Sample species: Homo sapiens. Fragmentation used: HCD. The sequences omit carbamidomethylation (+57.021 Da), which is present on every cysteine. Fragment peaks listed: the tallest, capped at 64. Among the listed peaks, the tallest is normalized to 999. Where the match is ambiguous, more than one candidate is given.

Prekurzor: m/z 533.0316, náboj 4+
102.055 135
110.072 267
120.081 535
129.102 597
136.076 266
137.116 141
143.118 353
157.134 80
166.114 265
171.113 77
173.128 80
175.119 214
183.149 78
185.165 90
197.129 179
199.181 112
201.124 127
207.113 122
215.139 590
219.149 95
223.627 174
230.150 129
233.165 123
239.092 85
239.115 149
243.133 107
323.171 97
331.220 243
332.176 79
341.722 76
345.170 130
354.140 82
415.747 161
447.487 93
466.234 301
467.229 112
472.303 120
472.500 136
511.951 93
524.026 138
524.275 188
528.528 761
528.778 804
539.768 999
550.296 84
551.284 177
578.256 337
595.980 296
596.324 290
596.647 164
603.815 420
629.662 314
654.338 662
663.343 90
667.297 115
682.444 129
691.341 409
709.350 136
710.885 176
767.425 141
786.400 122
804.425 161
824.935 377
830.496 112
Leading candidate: ELTHDIITKFLENEDRR
Confidence in the match: 99%
Not ruled out: none
Mods: none; Formula: C92H149N27O31; Theoretical neutral mass: 2128.0913 Da; Share of listed intensity explained: 67%; Protein match: Alpha-1-antitrypsin (SERPINA1, P01009); Location: 290-306; Organism: Homo sapiens; Observed mass: 2128.097 Da
Annotated peaks:
102.055 a1
110.072 H immonium
120.081 F immonium
166.114 y2++
175.119 y1
215.139 a2
223.627 y3++
230.150 internal TK
239.115 internal TH
243.133 b2
331.220 y2
345.170 y5++
354.140 internal THD
466.234 y7++
467.229 internal LTHD
472.500 y15++++
511.951 y12+++
528.528 p-H2O++++
528.778 p-NH3++++
539.768 y8++
550.296 y13+++
578.256 b5-H2O
595.980 y14+++
603.815 y9++
629.662 y15+++
654.338 y10++
691.341 b6-H2O
709.350 b6
710.885 y11++
767.425 y12++
804.425 b7-H2O
824.935 y13++